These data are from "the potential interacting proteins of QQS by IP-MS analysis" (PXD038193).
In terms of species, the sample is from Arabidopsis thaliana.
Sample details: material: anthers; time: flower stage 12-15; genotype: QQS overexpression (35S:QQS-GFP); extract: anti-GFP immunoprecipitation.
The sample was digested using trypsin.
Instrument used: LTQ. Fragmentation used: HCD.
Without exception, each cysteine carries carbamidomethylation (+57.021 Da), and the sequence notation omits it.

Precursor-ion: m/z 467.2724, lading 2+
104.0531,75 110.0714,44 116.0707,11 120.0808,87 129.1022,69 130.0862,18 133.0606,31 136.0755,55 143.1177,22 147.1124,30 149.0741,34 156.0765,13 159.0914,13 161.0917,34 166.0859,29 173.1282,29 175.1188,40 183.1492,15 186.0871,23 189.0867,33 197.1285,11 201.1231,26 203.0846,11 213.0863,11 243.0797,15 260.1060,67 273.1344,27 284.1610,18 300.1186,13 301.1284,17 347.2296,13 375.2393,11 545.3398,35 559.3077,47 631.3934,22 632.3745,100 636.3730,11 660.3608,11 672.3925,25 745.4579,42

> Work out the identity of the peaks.
ion	m/z
y6	632.3745
b6	559.3077
y7	745.4579
y1	175.1188
y5	545.3398
a2	161.0917
b2	189.0867
b3-H2O	284.1610

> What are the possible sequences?
TSLSGISLR
Confidence in the match: firm

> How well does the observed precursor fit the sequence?
That is an error of +1.2 ppm, since the calculated m/z is 467.2718.

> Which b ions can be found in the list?
b2 and b6.

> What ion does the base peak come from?
m/z 632.3745 is assigned as y6, that is, the last 6 residues (SGISLR), charge 1+.